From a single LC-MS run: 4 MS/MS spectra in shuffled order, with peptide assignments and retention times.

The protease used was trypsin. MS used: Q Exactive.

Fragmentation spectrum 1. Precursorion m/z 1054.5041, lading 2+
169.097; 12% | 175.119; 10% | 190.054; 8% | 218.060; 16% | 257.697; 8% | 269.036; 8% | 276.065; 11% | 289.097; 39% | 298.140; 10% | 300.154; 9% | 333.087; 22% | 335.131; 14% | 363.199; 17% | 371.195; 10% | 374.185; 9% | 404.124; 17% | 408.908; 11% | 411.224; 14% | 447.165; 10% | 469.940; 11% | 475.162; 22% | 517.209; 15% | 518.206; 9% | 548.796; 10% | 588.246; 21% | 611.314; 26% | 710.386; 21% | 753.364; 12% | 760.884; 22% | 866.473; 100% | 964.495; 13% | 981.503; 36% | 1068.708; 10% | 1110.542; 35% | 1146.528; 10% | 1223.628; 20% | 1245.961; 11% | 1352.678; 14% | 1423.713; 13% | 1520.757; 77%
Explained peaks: 175.119 [y(1)] | 363.199 [y(3)] | 611.314 [y(5)] | 710.386 [y(6)] | 866.473 [y(8)] | 981.503 [y(9)] | 1110.542 [y(10)] | 1223.628 [y(11)] | 1352.678 [y(12)] | 1423.713 [y(13)] | 1520.757 [y(14)] | 760.884 [y(14)^2] | 300.154 [b(3)] | 517.209 [b(5)] | 588.246 [b(6)] | 169.097 [int AP] | 218.060 [int C[Carbamidomethyl]G] | 276.065 [int DC[Carbamidomethyl]] | 289.097 [int C[Carbamidomethyl]GA] | 298.140 [int PAE] | 333.087 [int DC[Carbamidomethyl]G] | 371.195 [int N[Deamidated]GVV] | 404.124 [int ADC[Carbamidomethyl]G] | 411.224 [int PAEL]
Plausible peptides:
1. IADC[Carbamidomethyl]GAPAELEN[Deamidated]GVVTFSTR | almost certain
Retention time: 32.9 min

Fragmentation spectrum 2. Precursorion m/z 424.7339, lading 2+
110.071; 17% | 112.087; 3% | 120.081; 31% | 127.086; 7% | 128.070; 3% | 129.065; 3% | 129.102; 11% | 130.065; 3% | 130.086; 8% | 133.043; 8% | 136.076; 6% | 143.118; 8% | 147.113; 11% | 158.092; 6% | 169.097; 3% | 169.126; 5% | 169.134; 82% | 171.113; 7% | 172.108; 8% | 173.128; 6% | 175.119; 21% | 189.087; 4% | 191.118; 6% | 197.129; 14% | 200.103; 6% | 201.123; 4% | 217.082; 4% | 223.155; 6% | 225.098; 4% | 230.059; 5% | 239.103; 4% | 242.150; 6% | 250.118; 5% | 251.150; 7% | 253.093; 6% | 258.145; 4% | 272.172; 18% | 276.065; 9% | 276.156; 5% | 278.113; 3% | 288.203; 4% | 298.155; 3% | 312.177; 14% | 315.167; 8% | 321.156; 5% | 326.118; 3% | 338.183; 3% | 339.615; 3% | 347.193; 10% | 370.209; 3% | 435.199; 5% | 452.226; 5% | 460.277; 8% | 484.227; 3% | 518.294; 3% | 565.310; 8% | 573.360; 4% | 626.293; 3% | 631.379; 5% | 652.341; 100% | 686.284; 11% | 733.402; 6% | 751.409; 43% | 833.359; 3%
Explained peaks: 175.119 [y(1)] | 338.183 [y(2)] | 452.226 [y(3)] | 565.310 [y(4)] | 652.341 [y(5)] | 751.409 [y(6)] | 197.129 [b(2)] | 158.092 [y(1)-NH3] | 321.156 [y(2)-NH3] | 435.199 [y(3)-NH3] | 733.402 [y(6)-H2O] | 169.134 [a(2)] | 173.128 [int SI-CO] | 201.123 [int SI] | 250.118 [int NY-CO] | 278.113 [int NY] | 315.167 [int SIN] | 112.087 [imm(R-NH3)] | 136.076 [imm(Y)]
Plausible peptides:
1. PVSINYR | almost certain
Retention time: 15.5 min

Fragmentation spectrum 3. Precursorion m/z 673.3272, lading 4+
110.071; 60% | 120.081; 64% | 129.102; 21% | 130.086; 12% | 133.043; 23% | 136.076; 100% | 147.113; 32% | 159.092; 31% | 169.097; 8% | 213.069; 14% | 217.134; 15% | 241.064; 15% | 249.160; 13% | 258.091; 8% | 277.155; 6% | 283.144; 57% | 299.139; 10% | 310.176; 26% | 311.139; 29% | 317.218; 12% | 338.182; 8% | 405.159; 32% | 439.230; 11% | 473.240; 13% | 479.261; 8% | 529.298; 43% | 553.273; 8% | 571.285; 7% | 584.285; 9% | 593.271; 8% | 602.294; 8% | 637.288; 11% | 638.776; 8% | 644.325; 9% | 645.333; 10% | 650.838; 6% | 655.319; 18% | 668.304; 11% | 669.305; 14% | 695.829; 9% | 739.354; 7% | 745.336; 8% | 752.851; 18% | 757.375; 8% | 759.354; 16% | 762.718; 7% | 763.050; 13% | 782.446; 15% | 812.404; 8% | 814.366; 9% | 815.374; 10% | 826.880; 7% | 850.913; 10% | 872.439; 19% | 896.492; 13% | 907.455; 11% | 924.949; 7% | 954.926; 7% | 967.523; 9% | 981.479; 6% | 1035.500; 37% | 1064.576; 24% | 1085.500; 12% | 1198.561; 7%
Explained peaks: 147.113 [y(1)] | 310.176 [y(2)] | 473.240 [y(3)] | 782.446 [y(6)] | 896.492 [y(7)] | 967.523 [y(8)] | 1064.576 [y(9)] | 439.230 [y(11)^3] | 924.949 [y(16)^2] | 762.718 [y(20)^3] | 258.091 [b(2)] | 405.159 [b(3)] | 638.776 [b(11)^2] | 954.926 [b(17)^2] | 669.305 [b(18)^3] | 129.102 [y(1)-H2O] | 130.086 [y(1)-NH3] | 133.043 [a(1)] | 169.097 [int PA] | 249.160 [int LY-CO] | 277.155 [int LY] | 479.261 [int PANPV] | 553.273 [int PSRPD] | 668.304 [int PSRPDN[Deamidated]] | 110.071 [imm(H)] | 120.081 [imm(F)] | 136.076 [imm(Y)] | 763.050 [y(20)^3 M+1]
Plausible peptides:
1. C[Carbamidomethyl]PFPSRPDN[Deamidated]GFVNHPANPVLYYK | highly likely
Retention time: 31.4 min

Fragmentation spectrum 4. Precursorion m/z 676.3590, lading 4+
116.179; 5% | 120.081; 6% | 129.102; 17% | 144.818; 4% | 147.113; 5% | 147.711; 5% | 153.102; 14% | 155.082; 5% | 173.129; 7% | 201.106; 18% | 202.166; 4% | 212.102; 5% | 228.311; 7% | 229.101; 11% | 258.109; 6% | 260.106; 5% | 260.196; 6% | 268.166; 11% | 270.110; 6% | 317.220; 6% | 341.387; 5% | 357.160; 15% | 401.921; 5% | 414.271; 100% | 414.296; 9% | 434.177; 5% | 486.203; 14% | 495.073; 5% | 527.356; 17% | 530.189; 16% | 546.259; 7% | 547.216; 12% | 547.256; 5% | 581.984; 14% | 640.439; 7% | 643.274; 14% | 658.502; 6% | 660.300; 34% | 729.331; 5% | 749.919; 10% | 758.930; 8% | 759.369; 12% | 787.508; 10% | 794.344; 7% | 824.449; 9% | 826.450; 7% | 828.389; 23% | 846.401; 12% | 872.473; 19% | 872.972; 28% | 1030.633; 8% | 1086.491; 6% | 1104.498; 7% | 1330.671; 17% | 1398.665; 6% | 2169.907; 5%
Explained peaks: 147.113 [y(1)] | 260.196 [y(2)] | 317.220 [y(3)] | 414.271 [y(4)] | 527.356 [y(5)] | 640.439 [y(6)] | 787.508 [y(7)] | 1030.633 [y(9)] | 872.473 [y(15)^2] | 581.984 [y(15)^3] | 212.102 [b(2)] | 547.216 [b(5)] | 660.300 [b(6)] | 759.369 [b(7)] | 846.401 [b(8)] | 129.102 [y(1)-H2O] | 749.919 [y(13)-NH3^2] | 530.189 [b(5)-NH3] | 643.274 [b(6)-NH3] | 828.389 [b(8)-H2O] | 155.082 [int PG] | 201.106 [int PM-CO] | 229.101 [int PM] | 258.109 [int QE] | 260.106 [int MQ] | 268.166 [int IPG] | 270.110 [int PN[Deamidated]G] | 357.160 [int PMQ] | 486.203 [int PMQE] | 546.259 [int PN[Deamidated]GYL] | 120.081 [imm(F)] | 872.972 [y(15)^2 M+1]
Plausible peptides:
1. NPN[Deamidated]GYLVSIPMQELDDKFIIPGLK | highly likely
Retention time: 52.2 min